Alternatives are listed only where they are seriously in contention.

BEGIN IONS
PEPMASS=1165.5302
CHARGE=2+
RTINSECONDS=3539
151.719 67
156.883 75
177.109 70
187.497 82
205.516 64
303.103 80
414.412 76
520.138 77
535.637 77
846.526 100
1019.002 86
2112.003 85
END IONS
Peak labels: {"846.526": "y8", "303.103": "b2 +[+42.0106]-ME"}
First choice: [+42.0106]-MESQC[+57.0215]DYSMYFPAVPLPPR
Probability: 60%
Neutral mass: 2329.046 Da

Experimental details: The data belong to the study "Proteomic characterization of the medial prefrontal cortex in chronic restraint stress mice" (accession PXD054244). Material from Mus musculus was analysed. Recorded for this sample: material: medial prefrontal cortex. Proteolytic enzyme: trypsin. The measurements were made on Orbitrap Fusion Lumos.